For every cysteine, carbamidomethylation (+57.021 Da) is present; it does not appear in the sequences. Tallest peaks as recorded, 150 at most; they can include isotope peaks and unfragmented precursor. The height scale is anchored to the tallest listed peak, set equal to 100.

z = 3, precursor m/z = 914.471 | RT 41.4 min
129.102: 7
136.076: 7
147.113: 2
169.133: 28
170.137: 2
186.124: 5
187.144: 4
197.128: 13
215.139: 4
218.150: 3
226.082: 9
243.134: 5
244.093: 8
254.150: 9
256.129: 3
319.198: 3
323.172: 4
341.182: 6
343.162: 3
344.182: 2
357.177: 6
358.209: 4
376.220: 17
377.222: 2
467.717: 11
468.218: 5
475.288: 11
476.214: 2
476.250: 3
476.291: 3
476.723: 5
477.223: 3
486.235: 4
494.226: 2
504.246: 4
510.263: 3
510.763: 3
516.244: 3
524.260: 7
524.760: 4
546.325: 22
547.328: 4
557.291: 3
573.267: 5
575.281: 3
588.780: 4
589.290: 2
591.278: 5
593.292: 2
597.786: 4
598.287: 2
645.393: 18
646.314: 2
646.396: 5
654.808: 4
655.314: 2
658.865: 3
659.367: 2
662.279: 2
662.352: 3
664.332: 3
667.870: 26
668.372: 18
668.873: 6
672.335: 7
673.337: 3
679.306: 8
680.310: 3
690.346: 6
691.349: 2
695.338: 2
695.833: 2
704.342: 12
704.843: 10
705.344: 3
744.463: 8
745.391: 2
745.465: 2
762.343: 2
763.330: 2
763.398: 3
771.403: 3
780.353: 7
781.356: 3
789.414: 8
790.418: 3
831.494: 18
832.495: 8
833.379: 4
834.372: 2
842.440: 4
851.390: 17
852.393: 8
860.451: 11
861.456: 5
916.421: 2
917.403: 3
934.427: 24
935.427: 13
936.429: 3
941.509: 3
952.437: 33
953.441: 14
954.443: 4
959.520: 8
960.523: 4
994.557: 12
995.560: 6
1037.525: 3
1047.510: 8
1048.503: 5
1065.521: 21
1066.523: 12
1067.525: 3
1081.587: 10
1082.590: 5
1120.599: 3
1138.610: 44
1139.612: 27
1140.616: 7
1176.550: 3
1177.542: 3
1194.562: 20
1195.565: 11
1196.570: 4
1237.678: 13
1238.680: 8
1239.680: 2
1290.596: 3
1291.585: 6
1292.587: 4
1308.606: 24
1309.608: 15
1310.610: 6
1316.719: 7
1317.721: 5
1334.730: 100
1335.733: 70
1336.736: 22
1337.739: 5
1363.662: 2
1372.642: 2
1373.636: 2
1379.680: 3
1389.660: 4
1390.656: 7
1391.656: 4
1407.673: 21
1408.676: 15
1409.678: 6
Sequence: KTDNGYTATIENVPVGSYSVVAVGTAK - very strong, 99%
Molecular formula: C120H193N31O42; Share of listed intensity explained: 88%; Cleavages seen: 22 of 26; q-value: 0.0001; Order not fixed by the main ion series: K1-G5
Marked peaks: y1-H2O (129.102), Imm-Y (136.076), y1 (147.113), internal VP-CO (169.133), internal VP-CO iso1 (170.137), internal TI-CO (187.144), internal VP (197.128), internal TI (215.139), y2 (218.150), internal EN-H2O (226.082), internal IE (243.134), internal EN (244.093), internal PVG (254.150), y3 (319.198), internal PVGS (341.182), internal ENV (343.162), internal TIE (344.182), internal IEN (357.177), y4-H2O (358.209), y4 (376.220), y4 iso1 (377.222), b9-H2O 2+ (467.717), b9-H2O 2+ iso1 (468.218), y5 (475.288), y5 iso1 (476.291), b9 2+ (476.723), b9 2+ iso1 (477.223), internal PVGSY (504.246), b5 (516.244), b10-H2O 2+ (524.260), b10-H2O 2+ iso1 (524.760), y6 (546.325), y6 iso1 (547.328), b11-H2O 2+ (588.780), internal PVGSYS (591.278), b11 2+ (597.786), b11 2+ iso1 (598.287), y7 (645.393), y7 iso1 (646.396), b12 2+ (654.808), b12 2+ iso1 (655.314), y14-H2O 2+ (658.865), y14-H2O 2+ iso1 (659.367), b6-NH3 (662.279), y14 2+ (667.870), y14 2+ iso1 (668.372), y14 2+ iso2 (668.873), b6 (679.306), b6 iso1 (680.310), b13-H2O 2+ (695.338), b13 2+ (704.342), b13 2+ iso1 (704.843), b13 2+ iso2 (705.344), y8 (744.463), y8 iso1 (745.465), b7-H2O (762.343), b7-NH3 (763.330), b7 (780.353), b7 iso1 (781.356), y9 (831.494), y9 iso1 (832.495), b8-H2O (833.379), b8 (851.390), b8 iso1 (852.393), b9-H2O (934.427), b9-H2O iso1 (935.427), b9-H2O iso2 (936.429), b9 (952.437), b9 iso1 (953.441), b9 iso2 (954.443), y10 (994.557), y10 iso1 (995.560), a10 (1037.525), b10-H2O (1047.510), b10 (1065.521), b10 iso1 (1066.523), b10 iso2 (1067.525), y11 (1081.587), y11 iso1 (1082.590), y12-H2O (1120.599), y12 (1138.610), y12 iso1 (1139.612), y12 iso2 (1140.616), b11-H2O (1176.550), b11 (1194.562), b11 iso1 (1195.565), b11 iso2 (1196.570), y13 (1237.678), y13 iso1 (1238.680), y13 iso2 (1239.680), b12-H2O (1290.596), b12-NH3 (1291.585), b12-NH3 iso1 (1292.587), b12 (1308.606), b12 iso1 (1309.608), b12 iso2 (1310.610), y14-H2O (1316.719), y14-H2O iso1 (1317.721), y14 (1334.730), y14 iso1 (1335.733), y14 iso2 (1336.736), y14 iso3 (1337.739), a13 (1379.680), b13-H2O (1389.660), b13-NH3 (1390.656), b13-NH3 iso1 (1391.656), b13 (1407.673), b13 iso1 (1408.676), b13 iso2 (1409.678)

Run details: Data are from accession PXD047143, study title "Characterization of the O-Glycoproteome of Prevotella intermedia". Sample origin: Prevotella intermedia ATCC 25611 = DSM 20706. Sample details: strain: ATCC 25611. The enzyme used for digestion was trypsin. Data were collected on Orbitrap Fusion Lumos.